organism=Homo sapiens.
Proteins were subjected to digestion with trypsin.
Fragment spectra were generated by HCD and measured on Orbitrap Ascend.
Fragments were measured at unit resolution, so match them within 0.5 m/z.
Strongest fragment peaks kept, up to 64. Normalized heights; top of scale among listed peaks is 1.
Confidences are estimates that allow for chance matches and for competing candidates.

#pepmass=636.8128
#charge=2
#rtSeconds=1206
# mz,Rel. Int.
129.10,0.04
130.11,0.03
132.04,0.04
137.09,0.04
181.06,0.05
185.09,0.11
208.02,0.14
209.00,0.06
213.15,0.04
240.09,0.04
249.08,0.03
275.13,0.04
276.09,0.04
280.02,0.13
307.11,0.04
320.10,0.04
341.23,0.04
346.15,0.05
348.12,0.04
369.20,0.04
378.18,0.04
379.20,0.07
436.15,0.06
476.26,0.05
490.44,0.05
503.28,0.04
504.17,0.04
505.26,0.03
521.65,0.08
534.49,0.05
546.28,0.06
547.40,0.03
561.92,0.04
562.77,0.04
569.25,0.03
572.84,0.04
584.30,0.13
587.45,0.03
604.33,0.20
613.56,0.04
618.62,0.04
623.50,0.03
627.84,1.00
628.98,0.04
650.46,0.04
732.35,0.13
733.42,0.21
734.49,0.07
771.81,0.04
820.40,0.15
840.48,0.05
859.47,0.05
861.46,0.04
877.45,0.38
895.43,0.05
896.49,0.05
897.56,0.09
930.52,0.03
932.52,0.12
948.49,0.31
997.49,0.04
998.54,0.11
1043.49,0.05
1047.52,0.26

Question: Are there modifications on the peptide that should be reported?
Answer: Yes. To be listed: a heavy SILAC label on R12.

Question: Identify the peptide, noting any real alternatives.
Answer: QPVAGSEGAQYR(+10.01)
Conf.: very high, 99%

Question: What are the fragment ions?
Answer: 185.09 y1; 208.02 b2-H2O; 307.11 b3-H2O; 348.12 y2; 378.18 b4-H2O; 379.20 b4-NH3; 436.15 b5-NH3; 476.26 y3; 572.84 y11²⁺; 604.33 y5; 627.84 parent-H2O²⁺; 733.42 y6; 734.49 y6+i; 820.40 y7; 859.47 y8-H2O; 877.45 y8; 930.52 y9-H2O; 948.49 y9; 1047.52 y10

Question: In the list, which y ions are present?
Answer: y1, y2, y3, y5, y6, y7, y8, y9, y10 and y11.

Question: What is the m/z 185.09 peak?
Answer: m/z: 185.09 | Ion: y1 | Description: the last residue (R), charge 1+

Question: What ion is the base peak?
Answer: At m/z 627.84: parent-H2O²⁺, corresponding to the whole peptide after loss of water.